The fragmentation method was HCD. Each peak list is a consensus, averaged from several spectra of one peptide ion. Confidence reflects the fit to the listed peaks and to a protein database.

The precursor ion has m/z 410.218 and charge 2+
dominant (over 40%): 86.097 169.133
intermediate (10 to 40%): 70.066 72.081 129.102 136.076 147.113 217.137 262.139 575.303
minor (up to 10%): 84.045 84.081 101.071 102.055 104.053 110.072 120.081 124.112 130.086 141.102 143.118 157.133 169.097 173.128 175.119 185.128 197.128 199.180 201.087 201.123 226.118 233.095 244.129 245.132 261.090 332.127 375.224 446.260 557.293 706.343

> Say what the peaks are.
immonium E-H2O at 84.045, immonium K-NH3 at 84.081, immonium L/I at 86.097, immonium E at 102.055, immonium M at 104.053, y_1-H2O at 129.102, y_1-NH3 at 130.086, y_1 at 147.113, internal AL-CO at 157.133, internal AL at 185.128, internal EA at 201.087, a_2 at 217.137, internal ME-CO at 233.095, y_2-H2O at 244.129, b_2 at 245.132, internal ME at 261.090, y_2 at 262.139, internal MEA at 332.127, y_3 at 375.224, y_4 at 446.260, y_5-H2O at 557.293, y_5 at 575.303, y_6 at 706.343

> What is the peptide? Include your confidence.
LMEALDK
Confidence in the match: 99%
Next best: none

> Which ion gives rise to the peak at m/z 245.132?
The signal at m/z 245.132 is annotated b_2: the first 2 residues (LM), charge 1+.

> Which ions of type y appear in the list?
y1, y2, y3, y4, y5 and y6.

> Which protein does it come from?
Intermembrane transport protein PqiB (pqiB, P43671), residues 421 to 427.

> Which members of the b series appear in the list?
b2.